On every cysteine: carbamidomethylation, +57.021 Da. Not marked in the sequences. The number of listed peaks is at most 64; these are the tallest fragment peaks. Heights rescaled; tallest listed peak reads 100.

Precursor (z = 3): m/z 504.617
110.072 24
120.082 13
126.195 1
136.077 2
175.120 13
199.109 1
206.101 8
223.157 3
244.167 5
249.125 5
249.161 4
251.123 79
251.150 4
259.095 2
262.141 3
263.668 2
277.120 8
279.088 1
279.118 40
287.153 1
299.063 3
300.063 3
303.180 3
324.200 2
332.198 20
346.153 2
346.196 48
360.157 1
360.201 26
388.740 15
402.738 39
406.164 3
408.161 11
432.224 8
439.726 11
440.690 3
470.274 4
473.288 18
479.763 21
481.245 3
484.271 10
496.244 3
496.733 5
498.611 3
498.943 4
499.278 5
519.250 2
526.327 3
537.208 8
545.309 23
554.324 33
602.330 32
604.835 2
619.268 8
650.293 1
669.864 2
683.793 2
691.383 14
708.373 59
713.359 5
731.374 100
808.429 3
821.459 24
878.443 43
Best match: FRLHHLYIQER - firm, 99%
Modifications: none
Bond coverage: 6 of 10
Protein: Calpain-6 (CAPN6, Q9Y6Q1)
Residues the ladder does not order: F1-H4, Q9-E10
Annotation:
110.072: immonium H
120.082: immonium F
136.077: immonium Y
175.120: y1
287.153: b2-NH3
346.196: b5^2
402.738: b6^2
432.224: y3
479.763: y7^2
484.271: b7^2
498.611: prec-H2O^3
498.943: prec-NH3^3
499.278: prec-NH3^3 iso1
526.327: a4
545.309: y4
554.324: b4
691.383: b5
708.373: y5
821.459: y6

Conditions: The sample was sourced from Homo sapiens. Protease used: trypsin. The peptide ions were fragmented by HCD.